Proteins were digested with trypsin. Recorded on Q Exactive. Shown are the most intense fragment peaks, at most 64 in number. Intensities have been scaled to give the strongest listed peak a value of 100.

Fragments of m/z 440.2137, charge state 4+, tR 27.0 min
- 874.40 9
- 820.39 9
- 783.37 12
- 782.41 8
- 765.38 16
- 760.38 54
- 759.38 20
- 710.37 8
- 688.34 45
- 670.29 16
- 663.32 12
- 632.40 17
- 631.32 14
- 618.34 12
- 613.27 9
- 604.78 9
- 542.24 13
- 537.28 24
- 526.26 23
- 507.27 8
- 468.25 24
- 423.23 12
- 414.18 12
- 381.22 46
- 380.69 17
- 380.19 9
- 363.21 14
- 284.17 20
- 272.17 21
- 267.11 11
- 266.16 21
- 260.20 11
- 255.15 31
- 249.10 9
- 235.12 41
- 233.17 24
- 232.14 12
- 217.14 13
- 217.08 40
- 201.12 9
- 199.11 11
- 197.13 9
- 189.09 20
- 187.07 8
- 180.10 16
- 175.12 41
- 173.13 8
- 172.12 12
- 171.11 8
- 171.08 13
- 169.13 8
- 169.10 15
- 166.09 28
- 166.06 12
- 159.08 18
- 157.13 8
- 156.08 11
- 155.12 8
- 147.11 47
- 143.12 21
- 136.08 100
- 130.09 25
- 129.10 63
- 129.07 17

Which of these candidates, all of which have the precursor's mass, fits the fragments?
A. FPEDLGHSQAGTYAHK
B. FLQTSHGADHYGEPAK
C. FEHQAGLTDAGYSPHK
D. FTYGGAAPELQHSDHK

C, namely FEHQAGLTDAGYSPHK. The b and y ions that match come to 2 for A, 1 for B, 14 for C and 2 for D.

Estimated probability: 99%
Ions assigned:
129.10 → y1-H2O+
130.09 → y1-NH3+
136.08 → immonium Y
147.11 → y1+
266.16 → y2-H2O+
284.17 → y2+
363.21 → y3-H2O+
380.19 → y7++
381.22 → y3+
414.18 → b3+
468.25 → y4+
542.24 → b4+
613.27 → b5+
631.32 → y5+
670.29 → b6+
688.34 → y6+
759.38 → y7+
783.37 → b7+
874.40 → y8+